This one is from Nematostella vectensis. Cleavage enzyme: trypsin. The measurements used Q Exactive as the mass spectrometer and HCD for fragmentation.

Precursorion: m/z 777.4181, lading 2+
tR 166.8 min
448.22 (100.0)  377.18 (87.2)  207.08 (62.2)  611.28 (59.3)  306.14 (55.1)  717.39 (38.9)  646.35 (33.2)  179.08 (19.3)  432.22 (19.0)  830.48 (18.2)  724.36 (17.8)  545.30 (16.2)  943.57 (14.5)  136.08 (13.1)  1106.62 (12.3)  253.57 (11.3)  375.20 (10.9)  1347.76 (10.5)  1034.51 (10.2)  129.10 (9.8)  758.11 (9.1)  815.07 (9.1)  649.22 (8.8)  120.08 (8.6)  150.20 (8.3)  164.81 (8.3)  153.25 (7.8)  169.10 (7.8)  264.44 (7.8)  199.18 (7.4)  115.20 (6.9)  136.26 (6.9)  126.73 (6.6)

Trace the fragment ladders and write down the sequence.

For the precursor at m/z 777.4181 in charge state 2+, the neutral mass is 1552.822 Da.

Take water plus a proton (19.018) as the start and read the y series from the C-terminus:
y ion 375.20: +356.18 = a stretch that the mass alone does not identify
y ion 432.22: +57.02 = G
y ion 545.30: +113.08 = L/I
y ion 646.35: +101.05 = T
y ion 717.39: +71.04 = A
y ion 830.48: +113.09 = L/I
y ion 943.57: +113.09 = L/I
y ion 1106.62: +163.05 = Y
y ion 1347.76: +241.14 = a gap that could be L/I + Q
What is left from the last y ion to MH+: 206.07 = Y with the terminal +43.01

b-ion ladder, read starting at the N-terminus, from a single proton (1.007):
b1 207.08: +206.07 = Y with the terminal +43.01
b2 306.14: +99.06 = V
b3 377.18: +71.04 = A
b4 448.22: +71.04 = A
b5 611.28: +163.06 = Y
b6 724.36: +113.08 = L/I

Partial sequence: [+43.0058]-YVAAYLLATLG{356.18}. Any L could be I.

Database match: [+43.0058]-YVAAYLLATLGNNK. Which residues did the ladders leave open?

356.18 = NNK (calculated 356.181)
Total: 1552.825 Da calculated, 1552.822 Da from the precursor.

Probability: 90%
Peaks accounted for: y1-H2O = 129.10; imm Y = 136.08; a1 = 179.08; b1 = 207.08; b2 = 306.14; y3 = 375.20; b3 = 377.18; y4 = 432.22; b4 = 448.22; y5 = 545.30; b5 = 611.28; y6 = 646.35; y7 = 717.39; b6 = 724.36; y8 = 830.48; y9 = 943.57; y10 = 1106.62; y13 = 1347.76